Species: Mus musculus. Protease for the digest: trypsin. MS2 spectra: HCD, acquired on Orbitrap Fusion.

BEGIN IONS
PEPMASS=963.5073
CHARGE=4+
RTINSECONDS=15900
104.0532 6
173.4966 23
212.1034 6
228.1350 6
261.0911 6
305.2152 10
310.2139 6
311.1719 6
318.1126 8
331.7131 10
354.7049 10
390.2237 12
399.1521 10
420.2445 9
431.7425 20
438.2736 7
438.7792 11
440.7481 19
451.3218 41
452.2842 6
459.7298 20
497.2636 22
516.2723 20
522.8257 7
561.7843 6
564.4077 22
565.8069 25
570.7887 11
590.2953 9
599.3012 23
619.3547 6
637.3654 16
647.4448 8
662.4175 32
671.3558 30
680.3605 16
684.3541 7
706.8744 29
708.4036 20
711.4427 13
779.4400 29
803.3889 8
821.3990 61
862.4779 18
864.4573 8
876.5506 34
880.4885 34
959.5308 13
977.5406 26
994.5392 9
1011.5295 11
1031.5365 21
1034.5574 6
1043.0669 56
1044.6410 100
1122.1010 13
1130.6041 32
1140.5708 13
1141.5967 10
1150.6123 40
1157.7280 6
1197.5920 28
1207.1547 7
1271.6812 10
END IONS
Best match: [TMTpro]-FGQAATMEGIGAIGGTPPAFNRPAPGAEFAPNK[TMTpro]
Confidence in the match: 90%
Modified residues: a TMTpro tag on the N-terminus and a TMTpro tag on K33
Error: -3.1 ppm
Source protein: Non-POU domain-containing octamer-binding protein (Nono, Q99K48)
Position in protein: 437-469
Observed mass: 3850.000 Da
Stretches of unproven order: G2-Q3, I10-A12, G15-T16, P18-A30, P31-N32
Identified fragments:
mz,ion
104.0532,M immonium
228.1350,internal-GIG
305.2152,intact tag
318.1126,internal-MEG
331.7131,y3++
451.3218,y1
452.2842,b1
619.3547,b3-H2O
637.3654,b3
662.4175,y3
708.4036,b4
779.4400,b5
862.4779,b6-H2O
880.4885,b6
994.5392,y16++
1011.5295,b7
1034.5574,y17-NH3++
1043.0669,y17++
1122.1010,y19++
1140.5708,b8
1141.5967,y20-H2O++
1150.6123,y20++
1197.5920,b9
1207.1547,y21++